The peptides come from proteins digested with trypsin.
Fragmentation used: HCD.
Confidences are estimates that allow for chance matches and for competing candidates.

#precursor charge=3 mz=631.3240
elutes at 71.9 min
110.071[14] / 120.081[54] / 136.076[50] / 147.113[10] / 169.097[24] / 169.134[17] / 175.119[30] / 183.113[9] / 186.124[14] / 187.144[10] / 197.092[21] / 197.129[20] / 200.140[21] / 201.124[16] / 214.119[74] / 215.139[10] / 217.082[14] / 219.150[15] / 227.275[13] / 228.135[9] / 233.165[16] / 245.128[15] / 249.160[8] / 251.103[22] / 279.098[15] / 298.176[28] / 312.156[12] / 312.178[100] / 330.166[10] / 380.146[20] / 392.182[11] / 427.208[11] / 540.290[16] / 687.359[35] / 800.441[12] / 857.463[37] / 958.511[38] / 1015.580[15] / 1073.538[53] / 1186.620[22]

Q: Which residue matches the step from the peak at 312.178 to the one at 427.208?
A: Difference 115.030, in line with aspartate (D) (residue mass 115.027).

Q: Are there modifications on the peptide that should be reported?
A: No.

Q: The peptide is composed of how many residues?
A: It has 16 residues.

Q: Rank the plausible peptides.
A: VNLTDYLDTGLFLDHR (prob. 99%)

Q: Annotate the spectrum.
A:
mz,ion
110.071,imm(H)
120.081,imm(F)
136.076,imm(Y)
175.119,y(1)
186.124,a(2)
187.144,LT-CO internal
197.092,b(2)-NH3
197.129,LT-H2O internal
200.140,NL-CO internal
214.119,b(2)
215.139,LT internal
217.082,TD internal
228.135,NL internal
251.103,DY-CO internal
279.098,DY internal
312.156,LTD-H2O internal
312.178,y(2)
330.166,LTD internal
380.146,TDY internal
392.182,DYL internal
427.208,y(3)
540.290,y(4)
687.359,y(5)
800.441,y(6)
857.463,y(7)
958.511,y(8)
1073.538,y(9)
1186.620,y(10)